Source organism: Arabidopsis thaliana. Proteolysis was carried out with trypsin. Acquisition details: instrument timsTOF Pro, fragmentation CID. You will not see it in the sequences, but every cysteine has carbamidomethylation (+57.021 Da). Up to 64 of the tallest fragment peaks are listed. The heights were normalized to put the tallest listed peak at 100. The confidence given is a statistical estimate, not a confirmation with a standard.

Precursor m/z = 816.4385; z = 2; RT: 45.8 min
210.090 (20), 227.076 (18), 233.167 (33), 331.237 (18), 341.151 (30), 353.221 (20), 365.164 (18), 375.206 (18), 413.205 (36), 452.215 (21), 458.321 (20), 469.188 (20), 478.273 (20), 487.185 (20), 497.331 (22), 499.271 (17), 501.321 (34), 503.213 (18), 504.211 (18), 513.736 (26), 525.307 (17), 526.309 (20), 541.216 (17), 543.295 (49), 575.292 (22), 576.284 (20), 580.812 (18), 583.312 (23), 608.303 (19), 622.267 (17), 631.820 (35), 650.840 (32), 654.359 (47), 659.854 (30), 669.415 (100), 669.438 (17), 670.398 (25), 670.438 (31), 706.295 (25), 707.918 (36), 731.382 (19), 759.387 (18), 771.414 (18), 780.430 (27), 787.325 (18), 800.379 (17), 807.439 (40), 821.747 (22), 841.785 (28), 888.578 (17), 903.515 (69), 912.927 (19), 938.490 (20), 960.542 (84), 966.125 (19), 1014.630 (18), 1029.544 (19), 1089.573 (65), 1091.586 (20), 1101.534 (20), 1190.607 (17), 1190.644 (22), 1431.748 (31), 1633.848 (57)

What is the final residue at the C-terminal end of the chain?
Arginine (R).

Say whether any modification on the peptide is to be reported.
No.

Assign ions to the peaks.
{"y4": 501.32, "y6": 669.42, "y8": 903.52, "y9": 960.54, "y10": 1089.57, "y11": 1190.61, "y12++": 659.85, "y13": 1431.75, "y12-H2O++": 650.84, "b5-H2O": 525.31, "b6-H2O": 654.36, "parent-H2O++": 807.44}

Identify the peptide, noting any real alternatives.
TVLQTEGSFPALVNR
Est. probability: 0.99

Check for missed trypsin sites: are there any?
Zero.

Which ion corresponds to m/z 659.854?
The peak at m/z 659.854 comes from y12++, that is, the last 12 residues (QTEGSFPALVNR), charge 2+.